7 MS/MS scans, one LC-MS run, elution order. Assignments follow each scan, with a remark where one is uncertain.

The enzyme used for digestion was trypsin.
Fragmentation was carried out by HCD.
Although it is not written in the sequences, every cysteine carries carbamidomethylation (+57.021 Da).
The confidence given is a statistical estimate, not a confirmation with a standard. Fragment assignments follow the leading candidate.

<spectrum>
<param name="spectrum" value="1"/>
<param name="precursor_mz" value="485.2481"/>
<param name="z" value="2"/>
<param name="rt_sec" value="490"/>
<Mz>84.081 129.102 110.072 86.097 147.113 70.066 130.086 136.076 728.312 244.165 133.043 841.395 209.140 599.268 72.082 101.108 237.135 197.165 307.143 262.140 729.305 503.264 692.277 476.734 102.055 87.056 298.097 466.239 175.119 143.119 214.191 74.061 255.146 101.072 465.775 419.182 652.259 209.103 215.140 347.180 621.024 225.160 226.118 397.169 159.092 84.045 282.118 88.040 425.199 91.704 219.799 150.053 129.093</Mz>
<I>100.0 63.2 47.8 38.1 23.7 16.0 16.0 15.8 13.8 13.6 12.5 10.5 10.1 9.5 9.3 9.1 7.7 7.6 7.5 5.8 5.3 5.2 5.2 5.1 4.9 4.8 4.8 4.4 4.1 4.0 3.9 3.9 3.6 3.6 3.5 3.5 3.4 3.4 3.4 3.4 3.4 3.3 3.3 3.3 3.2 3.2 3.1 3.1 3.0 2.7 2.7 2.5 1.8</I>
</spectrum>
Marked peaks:
y1 +K 147.113
y2 +D 262.140
y3 +Y 425.199
y5 +SS 599.268
y6 +E 728.312
y7 +I 841.395
y1-H2O 129.102
y1-NH3 130.086
b2-NH3 225.160
a1 101.108
a2 214.191
prec-NH3^2 476.734
imm(E-H2O) 84.045
imm(K-NH3) 84.081
imm(L/I) 86.097
imm(D) 88.040
imm(E) 102.055
imm(Y) 136.076
Leading candidate: KIESSYDK
ID confidence: confident, 99%
PTMs: none
Intensity explained: 59%
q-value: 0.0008
Specificity: one end was not made by the enzyme

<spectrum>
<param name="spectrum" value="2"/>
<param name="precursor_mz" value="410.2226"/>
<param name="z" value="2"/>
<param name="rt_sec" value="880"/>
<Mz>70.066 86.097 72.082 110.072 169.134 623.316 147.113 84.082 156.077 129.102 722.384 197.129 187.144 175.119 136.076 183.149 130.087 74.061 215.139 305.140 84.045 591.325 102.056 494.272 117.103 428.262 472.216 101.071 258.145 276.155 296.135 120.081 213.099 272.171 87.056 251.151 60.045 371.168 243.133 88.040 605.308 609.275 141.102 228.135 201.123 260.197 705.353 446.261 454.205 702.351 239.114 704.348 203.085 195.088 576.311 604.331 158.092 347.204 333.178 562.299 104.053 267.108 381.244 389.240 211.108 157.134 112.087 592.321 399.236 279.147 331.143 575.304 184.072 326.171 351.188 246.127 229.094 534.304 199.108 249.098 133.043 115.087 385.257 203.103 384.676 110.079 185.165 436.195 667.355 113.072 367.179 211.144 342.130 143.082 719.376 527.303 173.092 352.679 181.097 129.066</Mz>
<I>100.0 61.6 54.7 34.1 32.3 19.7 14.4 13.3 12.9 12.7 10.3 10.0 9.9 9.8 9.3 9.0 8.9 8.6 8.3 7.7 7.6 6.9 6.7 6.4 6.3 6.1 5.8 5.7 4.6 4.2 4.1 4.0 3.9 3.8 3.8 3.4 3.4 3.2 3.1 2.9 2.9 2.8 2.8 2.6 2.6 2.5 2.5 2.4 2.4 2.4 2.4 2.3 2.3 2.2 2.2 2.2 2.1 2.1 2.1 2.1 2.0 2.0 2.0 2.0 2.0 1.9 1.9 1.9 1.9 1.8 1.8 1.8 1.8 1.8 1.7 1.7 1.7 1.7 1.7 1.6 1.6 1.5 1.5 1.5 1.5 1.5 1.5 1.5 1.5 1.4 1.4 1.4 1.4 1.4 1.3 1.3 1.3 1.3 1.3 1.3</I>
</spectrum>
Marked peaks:
y1 +R 175.119
y3 +TA 347.204
y4 +F 494.272
y5 +E 623.316
y6 +V 722.384
b2 +PV 197.129
b3 +E 326.171
y1-NH3 158.092
y5-H2O 605.308
y6-NH3 705.353
a2 169.134
imm(P) 70.066
imm(V) 72.082
imm(T) 74.061
imm(E-H2O) 84.045
imm(E) 102.056
imm(R-NH3) 112.087
imm(F) 120.081
Leading candidate: PVEFTAR
ID confidence: tentative, 50%
Other candidates: another sequence or form (tentative, 50%)

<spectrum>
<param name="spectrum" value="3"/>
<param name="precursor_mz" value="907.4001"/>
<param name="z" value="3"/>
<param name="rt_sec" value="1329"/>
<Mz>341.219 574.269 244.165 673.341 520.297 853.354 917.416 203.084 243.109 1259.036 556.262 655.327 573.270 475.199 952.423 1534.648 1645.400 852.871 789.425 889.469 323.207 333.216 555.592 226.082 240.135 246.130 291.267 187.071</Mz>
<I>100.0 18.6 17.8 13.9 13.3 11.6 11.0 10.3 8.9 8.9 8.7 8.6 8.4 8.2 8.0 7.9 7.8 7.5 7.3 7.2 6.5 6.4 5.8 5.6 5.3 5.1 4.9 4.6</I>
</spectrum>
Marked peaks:
y2 +PK 244.165
y3 +P 341.219
y7 789.425
y16^2 852.871
y18^2 +AK 952.423
y23^2 1259.036
b2 +AM 203.084
y3-H2O 323.207
EG internal 187.071
NQ internal 243.109
Leading candidate: AMENQNQAKPEGSGEDDEGEYVPPK selected as M+1
ID confidence: fairly confident, 85%
Other candidates: another sequence or form (doubtful, 15%)
PTMs: none
Intensity explained: 53%
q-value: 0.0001

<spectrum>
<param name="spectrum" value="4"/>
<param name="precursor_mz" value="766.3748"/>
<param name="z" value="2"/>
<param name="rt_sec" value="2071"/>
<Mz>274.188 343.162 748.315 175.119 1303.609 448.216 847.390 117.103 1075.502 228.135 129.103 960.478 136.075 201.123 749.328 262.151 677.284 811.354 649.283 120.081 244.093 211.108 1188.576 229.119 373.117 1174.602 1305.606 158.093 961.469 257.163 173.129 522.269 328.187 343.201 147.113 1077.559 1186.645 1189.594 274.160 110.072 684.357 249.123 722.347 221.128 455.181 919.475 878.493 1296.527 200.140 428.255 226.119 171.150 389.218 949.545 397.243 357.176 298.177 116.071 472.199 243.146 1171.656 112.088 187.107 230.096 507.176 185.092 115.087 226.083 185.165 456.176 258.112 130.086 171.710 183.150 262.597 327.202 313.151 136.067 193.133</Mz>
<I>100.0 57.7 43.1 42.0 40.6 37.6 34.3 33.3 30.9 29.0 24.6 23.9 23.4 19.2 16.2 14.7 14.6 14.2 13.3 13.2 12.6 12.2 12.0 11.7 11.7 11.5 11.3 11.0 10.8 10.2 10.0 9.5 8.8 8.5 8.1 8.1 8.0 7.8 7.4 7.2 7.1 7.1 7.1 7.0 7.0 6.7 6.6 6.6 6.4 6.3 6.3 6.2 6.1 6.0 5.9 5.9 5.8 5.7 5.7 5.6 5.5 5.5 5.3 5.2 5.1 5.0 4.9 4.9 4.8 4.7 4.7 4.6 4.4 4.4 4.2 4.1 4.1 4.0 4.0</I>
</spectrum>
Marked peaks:
y1 +R 175.119
y2 +S 262.151
y4 +GE 448.216
y6 +ND 677.284
y7 +A 748.315
y8 +V 847.390
y9 +L 960.478
y10 +D 1075.502
y11 +I 1188.576
y12 +D 1303.609
b2 +VQ 228.135
b3 +D 343.162
b6 +IDL 684.357
y1-NH3 158.093
b2-NH3 211.108
a2 200.140
DI-CO internal 201.123
DI internal 229.119
QD internal 244.093
DLV internal 328.187
QDI internal 357.176
imm(R-NH3) 112.088
Leading candidate: VQDIDLVANDGESR selected as M+1
ID confidence: confident, 99%
PTMs: none
Intensity explained: 46%
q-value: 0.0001

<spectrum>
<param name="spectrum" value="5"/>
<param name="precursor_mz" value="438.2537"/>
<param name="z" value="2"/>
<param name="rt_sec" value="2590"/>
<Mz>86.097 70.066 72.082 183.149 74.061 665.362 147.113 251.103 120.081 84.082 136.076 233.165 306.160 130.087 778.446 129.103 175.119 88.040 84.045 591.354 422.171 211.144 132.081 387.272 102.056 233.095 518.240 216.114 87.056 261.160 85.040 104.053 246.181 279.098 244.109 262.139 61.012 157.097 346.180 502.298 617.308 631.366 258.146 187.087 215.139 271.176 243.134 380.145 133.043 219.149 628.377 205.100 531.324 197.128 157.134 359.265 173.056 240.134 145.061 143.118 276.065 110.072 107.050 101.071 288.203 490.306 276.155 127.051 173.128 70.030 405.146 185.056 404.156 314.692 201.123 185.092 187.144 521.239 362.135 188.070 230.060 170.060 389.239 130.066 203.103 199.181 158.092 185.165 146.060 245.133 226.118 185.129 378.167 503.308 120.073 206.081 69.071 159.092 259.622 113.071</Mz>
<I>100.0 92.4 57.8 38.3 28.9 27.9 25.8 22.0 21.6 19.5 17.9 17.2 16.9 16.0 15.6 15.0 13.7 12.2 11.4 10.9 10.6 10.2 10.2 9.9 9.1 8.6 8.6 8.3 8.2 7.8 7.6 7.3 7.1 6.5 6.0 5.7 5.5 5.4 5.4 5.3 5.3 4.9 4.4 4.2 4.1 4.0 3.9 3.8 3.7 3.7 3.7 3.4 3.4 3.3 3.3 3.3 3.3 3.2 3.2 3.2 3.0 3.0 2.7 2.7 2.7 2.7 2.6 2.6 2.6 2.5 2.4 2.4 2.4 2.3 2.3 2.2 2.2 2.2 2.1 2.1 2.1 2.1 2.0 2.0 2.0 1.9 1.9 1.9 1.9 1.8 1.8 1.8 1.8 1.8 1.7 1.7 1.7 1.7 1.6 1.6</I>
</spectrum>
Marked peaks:
y1 +R 175.119
y2 +L 288.203
y3 +V 387.272
y4 +D 502.298
y5 +Y 665.362
y6 +L 778.446
b2 +PL 211.144
y1-NH3 158.092
y2-NH3 271.176
a2 183.149
YD-CO internal 251.103
YD internal 279.098
YDV internal 378.167
imm(P) 70.066
imm(V) 72.082
imm(L/I) 86.097
imm(D) 88.040
imm(Y) 136.076
Leading candidate: PLYDVLR
ID confidence: fairly confident, 90%
PTMs: none
Intensity explained: 49%
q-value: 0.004

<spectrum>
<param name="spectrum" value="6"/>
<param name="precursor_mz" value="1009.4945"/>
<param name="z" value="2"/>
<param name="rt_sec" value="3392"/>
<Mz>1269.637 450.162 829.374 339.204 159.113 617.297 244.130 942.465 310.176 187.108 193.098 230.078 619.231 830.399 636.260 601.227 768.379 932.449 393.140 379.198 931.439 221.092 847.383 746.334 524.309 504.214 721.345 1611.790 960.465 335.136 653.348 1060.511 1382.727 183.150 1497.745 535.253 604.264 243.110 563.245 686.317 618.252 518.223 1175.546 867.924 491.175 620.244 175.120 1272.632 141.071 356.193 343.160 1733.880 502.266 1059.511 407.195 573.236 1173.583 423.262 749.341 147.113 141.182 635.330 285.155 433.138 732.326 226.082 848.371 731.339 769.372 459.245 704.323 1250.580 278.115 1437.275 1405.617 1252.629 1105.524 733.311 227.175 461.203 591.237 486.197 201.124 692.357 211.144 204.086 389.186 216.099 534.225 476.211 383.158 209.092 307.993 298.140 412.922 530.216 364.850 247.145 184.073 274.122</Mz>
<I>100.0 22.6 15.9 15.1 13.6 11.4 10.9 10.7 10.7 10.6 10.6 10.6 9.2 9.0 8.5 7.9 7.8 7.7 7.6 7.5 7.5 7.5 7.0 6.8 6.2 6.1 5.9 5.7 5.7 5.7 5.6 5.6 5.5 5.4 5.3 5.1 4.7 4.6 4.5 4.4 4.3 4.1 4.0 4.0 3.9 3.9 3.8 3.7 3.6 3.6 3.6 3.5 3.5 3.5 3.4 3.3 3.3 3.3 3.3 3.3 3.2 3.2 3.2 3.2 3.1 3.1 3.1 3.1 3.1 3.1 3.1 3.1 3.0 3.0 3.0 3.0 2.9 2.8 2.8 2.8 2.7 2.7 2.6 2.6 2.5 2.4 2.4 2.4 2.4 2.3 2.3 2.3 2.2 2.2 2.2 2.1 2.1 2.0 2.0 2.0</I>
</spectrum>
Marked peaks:
y1 +K 147.113
y2 +Y 310.176
y3 +I 423.262
y4 +T 524.309
y5 +E 653.348
y6 +D 768.379
y7 +Y 931.439
y8 +Q 1059.511
y10 +PL 1269.637
y10^2 635.330
y11 +I 1382.727
y12 +D 1497.745
y13 +N 1611.790
b2 +SV 187.108
b3 +G 244.130
b4 +Y 407.195
b6 +ND 636.260
b7 +I 749.341
y10-NH3 1252.629
b4-H2O 389.186
b5-NH3 504.214
b6-H2O 618.252
b6-NH3 619.231
b7-H2O 731.339
b7-NH3 732.326
b8-NH3 829.374
b9-NH3 942.465
a2 159.113
a4 379.198
IP-CO internal 183.150
GY-CO internal 193.098
IP internal 211.144
GY internal 221.092
ND internal 230.078
YN internal 278.115
GYN internal 335.136
PLQ internal 339.204
NDI internal 343.160
YND internal 393.140
GYND internal 450.162
PLQY internal 502.266
PLQYD internal 617.297
PLQYDE internal 746.334
y7 13C 932.449
Leading candidate: SVGYNDIPLQYDETIYK
ID confidence: confident, 99%
PTMs: none
Intensity explained: 67%
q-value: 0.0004
Specificity: one end was not made by the enzyme

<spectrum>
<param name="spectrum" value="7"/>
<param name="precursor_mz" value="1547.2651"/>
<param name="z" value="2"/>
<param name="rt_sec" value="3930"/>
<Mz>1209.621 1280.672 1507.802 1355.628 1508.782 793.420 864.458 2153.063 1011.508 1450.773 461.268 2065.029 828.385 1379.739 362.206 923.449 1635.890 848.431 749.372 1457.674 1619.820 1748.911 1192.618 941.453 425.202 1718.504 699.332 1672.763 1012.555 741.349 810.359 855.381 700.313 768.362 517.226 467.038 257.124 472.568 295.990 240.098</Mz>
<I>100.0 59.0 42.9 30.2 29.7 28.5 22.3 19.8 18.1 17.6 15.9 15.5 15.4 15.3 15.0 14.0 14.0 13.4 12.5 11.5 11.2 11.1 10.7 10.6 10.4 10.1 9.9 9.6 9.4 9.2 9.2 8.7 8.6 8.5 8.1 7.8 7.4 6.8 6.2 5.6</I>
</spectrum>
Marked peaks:
y3 +TNK 362.206
y4 +V 461.268
y7 +GFQ 793.420
y8 +A 864.458
y9 +F 1011.508
y11 +PT 1209.621
y12 +A 1280.672
y13 +V 1379.739
y14 +A 1450.773
y15 +G 1507.802
y17 +LQ 1748.911
y20 +SDN 2065.029
b6 700.313
b7 +Q 828.385
b8 +L 941.453
b13 1457.674
y11-NH3 1192.618
b4-H2O 425.202
b7-H2O 810.359
b8-H2O 923.449
QQ internal 257.124
Leading candidate: EIEAEQQLSSDNLQGAVAPTFAGFQVTNK selected as M+1
ID confidence: fairly confident, 95%
PTMs: none
Intensity explained: 67%
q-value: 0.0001